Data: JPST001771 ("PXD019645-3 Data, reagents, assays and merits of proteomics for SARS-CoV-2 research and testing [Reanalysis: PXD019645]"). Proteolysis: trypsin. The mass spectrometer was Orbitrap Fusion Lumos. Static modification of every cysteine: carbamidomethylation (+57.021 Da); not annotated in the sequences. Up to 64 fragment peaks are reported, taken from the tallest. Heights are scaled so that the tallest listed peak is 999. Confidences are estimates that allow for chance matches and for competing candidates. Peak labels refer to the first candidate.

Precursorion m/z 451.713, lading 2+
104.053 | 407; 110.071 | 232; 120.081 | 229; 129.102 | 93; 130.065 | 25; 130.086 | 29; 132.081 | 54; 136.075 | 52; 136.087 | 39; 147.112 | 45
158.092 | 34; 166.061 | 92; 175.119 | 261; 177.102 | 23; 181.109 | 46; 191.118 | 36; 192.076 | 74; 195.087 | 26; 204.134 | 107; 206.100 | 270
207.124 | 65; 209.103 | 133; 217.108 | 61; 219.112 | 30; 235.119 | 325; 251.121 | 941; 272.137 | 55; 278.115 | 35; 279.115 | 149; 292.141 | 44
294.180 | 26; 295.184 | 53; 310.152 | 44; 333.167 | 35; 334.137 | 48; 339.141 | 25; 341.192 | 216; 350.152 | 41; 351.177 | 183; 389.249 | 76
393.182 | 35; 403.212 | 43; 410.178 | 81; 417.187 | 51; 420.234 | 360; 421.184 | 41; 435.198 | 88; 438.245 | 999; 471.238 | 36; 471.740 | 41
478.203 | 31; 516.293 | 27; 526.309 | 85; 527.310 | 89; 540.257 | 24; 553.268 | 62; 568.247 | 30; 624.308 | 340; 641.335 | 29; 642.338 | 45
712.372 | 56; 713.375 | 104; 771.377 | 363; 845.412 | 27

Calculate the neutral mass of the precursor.
901.411 Da, i.e. (m/z − 1.00728) × 2.

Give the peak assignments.
104.053  immonium M
110.071  immonium H
120.081  immonium F
129.102  y1-H2O
130.086  y1-NH3
147.112  y1
191.118  internal-FA-CO
195.087  internal-HG
204.134  y2
207.124  internal-PH-CO
219.112  internal-FA
235.119  internal-PH
251.121  a2
279.115  b2
292.141  internal-PHG
334.137  internal-FAD
341.192  y3
350.152  b3
420.234  y4-H2O
421.184  internal-ADPH
438.245  y4
553.268  y5
624.308  y6
771.377  y7

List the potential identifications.
MFADPHGK (99%)